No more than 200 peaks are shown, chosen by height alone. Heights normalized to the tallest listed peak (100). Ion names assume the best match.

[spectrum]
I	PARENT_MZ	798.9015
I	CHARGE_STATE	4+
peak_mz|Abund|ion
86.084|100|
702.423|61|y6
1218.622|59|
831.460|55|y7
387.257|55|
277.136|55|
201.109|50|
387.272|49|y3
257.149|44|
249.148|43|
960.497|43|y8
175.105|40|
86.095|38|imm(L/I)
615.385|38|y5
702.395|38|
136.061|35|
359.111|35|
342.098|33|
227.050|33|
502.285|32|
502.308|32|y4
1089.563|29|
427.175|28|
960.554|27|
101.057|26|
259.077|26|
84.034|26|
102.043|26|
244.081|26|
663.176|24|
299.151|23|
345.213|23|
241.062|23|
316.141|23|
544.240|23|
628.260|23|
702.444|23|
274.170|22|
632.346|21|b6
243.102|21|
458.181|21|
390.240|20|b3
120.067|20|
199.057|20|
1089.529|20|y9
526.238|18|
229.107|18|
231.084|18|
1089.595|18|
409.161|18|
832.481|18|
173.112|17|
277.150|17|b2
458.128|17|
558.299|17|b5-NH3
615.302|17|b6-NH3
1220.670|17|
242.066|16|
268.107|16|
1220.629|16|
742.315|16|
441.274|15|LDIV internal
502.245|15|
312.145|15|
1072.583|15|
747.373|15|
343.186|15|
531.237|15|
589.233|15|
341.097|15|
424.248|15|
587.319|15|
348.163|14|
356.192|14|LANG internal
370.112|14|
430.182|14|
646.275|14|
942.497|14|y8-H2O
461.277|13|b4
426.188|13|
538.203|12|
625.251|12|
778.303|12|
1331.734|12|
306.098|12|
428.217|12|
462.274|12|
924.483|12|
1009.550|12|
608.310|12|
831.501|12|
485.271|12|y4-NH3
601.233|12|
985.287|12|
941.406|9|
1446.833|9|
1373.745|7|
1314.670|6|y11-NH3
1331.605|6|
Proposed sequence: YLLANGLGSDTDIAVQDDIEEEESLDIVR - 90%
PTMs: none; Chemical formula: C136H218N34O54; Theoretical neutral mass: 3191.5358 Da; Share of listed intensity explained: 22%; Bonds covered: 11 of 28; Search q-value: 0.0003; Source protein: Ribosome hibernation promotion factor (yvyD, P28368); Residues: 107-135; Protein's organism: Bacillus subtilis; Measured neutral mass: 3191.577 Da

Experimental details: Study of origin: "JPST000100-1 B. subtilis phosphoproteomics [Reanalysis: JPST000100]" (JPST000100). The origin of the sample is Bacillus subtilis. Conditions of this sample: extract: phosphopeptide enrichment. The proteins had been digested by trypsin. Mass spectrometer used: TripleTOF 5600.